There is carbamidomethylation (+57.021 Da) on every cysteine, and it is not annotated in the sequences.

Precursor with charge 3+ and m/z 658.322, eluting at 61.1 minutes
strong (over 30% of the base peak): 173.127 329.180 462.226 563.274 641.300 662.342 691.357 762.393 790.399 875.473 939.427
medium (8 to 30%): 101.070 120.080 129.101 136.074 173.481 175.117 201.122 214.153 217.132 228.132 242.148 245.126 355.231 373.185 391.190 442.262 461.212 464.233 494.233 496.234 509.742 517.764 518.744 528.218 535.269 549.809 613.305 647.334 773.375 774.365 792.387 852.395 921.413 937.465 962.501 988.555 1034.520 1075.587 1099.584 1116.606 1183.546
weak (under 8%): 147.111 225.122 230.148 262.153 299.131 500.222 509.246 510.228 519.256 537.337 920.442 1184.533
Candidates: {"FGGEHIPNSPFQVTATDR": 0.99}
Molecular formula: C87H129N25O28 | Matched intensity: 56% | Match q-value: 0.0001 | Order not fixed by the main ion series: F1-H5, P7-N8, T16-D17
Fragment assignments: 101.070 immonium Q; 120.080 immonium F; 175.117 y_1; 217.132 int. PF-CO; 228.132 int. QV; 245.126 int. PF; 299.131 int. PNS; 373.185 y_3-H2O; 391.190 y_3; 461.212 b_9-H2O^2; 462.226 y_4; 500.222 a_5; 509.246 y_9-NH3^2; 509.742 b_10-H2O^2; 510.228 b_10-NH3^2; 517.764 y_9^2; 518.744 b_10^2; 528.218 b_5; 563.274 y_5; 613.305 a_6; 641.300 b_6; 662.342 y_6; 773.375 y_7-NH3; 790.399 y_7; 852.395 b_8; 920.442 y_8-NH3; 921.413 b_9-H2O; 937.465 y_8; 939.427 b_9; 1034.520 y_9; 1183.546 b_11
Apparently also in the isolation window: TVQLLAGVADTTK, 2+, precursor 658.88. Ions: 147.111 y_1; 201.122 b_2; 329.180 b_3; 442.262 b_4; 464.233 y_4; 535.269 y_5; 691.357 y_7; 762.393 y_8; 875.473 y_9; 988.555 y_10

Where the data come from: Source species: Labeo rohita. Recorded for this sample: material: intestine tissue; treatment: vehicle (PBS injection); time: 48 hours post infection. Digested with trypsin. Fragment spectra were generated by HCD and measured on Orbitrap Fusion.